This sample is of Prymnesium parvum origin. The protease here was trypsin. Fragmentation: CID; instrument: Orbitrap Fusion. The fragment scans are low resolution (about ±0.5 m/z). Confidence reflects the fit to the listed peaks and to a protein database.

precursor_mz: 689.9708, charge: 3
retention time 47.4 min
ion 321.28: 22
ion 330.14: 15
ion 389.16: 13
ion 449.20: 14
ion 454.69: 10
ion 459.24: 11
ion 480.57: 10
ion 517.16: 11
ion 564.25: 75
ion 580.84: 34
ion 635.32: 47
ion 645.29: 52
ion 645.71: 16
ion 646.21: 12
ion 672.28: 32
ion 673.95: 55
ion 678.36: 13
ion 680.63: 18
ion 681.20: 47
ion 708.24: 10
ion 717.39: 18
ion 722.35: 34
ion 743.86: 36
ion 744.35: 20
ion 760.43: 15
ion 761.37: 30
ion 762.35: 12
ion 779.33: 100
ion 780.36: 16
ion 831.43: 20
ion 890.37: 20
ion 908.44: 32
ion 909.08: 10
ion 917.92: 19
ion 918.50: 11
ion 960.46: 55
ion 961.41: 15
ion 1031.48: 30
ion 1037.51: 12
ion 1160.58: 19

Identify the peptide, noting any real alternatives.
FLQQQDAEAEEGSADQSSK
Conf.: confident, 99%

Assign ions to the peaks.
321.28 y3, 389.16 b3, 449.20 y4, 454.69 y9^2, 517.16 b4, 564.25 y5, 580.84 b10^2, 635.32 y6, 645.29 b11^2 or b5, 673.95 b12^2, 717.39 b13^2, 722.35 y7, 743.86 b14-18^2, 760.43 b6, 761.37 y8-18, 779.33 y8, 780.36 y8 M+1, 831.43 b7, 890.37 y9-18, 908.44 y9, 909.08 b17-18^2, 917.92 b17^2, 960.46 b8, 1031.48 b9, 1037.51 y10, 1160.58 b10

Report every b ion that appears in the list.
b3, b4, b6, b7, b8, b9, b10, b12, b13 and b17.

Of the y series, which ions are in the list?
y3, y4, y5, y6, y7, y8, y9 and y10.

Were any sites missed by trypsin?
Missed cleavages: none.